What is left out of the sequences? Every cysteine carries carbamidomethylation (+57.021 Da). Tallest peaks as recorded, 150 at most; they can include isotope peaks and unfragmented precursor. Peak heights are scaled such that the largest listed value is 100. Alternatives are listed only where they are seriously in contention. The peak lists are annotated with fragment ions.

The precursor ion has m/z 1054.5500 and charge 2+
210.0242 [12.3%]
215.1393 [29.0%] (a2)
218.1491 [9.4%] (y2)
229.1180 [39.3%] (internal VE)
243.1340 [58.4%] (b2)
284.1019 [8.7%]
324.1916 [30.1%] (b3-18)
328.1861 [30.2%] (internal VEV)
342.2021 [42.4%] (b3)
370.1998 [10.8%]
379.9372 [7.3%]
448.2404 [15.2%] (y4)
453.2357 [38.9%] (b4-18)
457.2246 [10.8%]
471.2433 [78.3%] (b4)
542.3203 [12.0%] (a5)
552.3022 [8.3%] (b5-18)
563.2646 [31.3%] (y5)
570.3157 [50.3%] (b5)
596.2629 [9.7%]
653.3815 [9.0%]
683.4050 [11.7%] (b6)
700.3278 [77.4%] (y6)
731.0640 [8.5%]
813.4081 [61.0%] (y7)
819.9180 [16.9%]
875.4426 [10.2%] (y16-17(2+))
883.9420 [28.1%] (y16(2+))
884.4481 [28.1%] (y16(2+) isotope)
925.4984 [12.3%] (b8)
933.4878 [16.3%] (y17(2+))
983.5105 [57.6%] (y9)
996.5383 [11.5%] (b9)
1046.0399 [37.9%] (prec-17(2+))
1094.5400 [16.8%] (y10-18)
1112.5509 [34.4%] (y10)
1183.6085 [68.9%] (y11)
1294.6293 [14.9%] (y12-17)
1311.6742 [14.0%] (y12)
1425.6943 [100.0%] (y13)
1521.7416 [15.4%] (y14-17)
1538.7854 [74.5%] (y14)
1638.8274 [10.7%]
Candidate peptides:
- ELVEVINQAEGIIHDTEAK	firm
Precursor mass error: +2.7 ppm

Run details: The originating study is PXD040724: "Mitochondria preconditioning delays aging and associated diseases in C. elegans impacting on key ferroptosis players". The sample was prepared from Caenorhabditis elegans. Experimental condition: material: whole worms; extract: tryptic digest of worm lysate. Peptides were generated by digestion with trypsin. The mass spectrometer was Q Exactive.